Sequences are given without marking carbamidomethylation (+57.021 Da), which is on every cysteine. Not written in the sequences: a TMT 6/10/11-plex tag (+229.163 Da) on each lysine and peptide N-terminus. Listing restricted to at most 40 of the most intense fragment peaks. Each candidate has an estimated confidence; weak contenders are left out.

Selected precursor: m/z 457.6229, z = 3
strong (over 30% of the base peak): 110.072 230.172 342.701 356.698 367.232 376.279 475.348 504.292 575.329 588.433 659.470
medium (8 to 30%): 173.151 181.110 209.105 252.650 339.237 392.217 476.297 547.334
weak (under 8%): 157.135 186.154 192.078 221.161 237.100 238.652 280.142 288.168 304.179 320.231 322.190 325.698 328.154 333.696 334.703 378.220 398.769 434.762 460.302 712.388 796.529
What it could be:
1. HHAHAIVK [0.99]
Formula: C57[13C]8H105N17[15N]2O13
Precursor mass error: +8.8 ppm
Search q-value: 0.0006
Protein match: Succinate--CoA ligase (ADP-forming) (Dhaf_3089, B8G051)
Specificity: one end was not made by the enzyme
Marked peaks:
| m/z | ion |
|---|---|
| 110.072 | imm(H) |
| 181.110 | HA-CO internal |
| 209.105 | HA internal |
| 230.172 | cleaved tag |
| 252.650 | b2++ |
| 280.142 | AHA internal |
| 288.168 | b3++ |
| 322.190 | HAI internal |
| 339.237 | a1 |
| 356.698 | b4++ |
| 367.232 | b1 |
| 376.279 | y1 |
| 392.217 | b5++ |
| 398.769 | y5++ |
| 475.348 | y2 |
| 476.297 | a2 |
| 504.292 | b2 |
| 547.334 | a3 |
| 575.329 | b3 |
| 588.433 | y3 |
| 659.470 | y4 |
| 712.388 | b4 |
| 796.529 | y5 |

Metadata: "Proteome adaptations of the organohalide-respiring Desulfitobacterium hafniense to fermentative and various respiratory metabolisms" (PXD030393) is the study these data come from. Organism(s): Desulfitobacterium hafniense DCB-2. Recorded for this sample: strain: DCB-2; material: cells; extract: OFF-Gel peptide fraction; fraction: 12. The protease here was trypsin. Instrument: Orbitrap Fusion Lumos, HCD.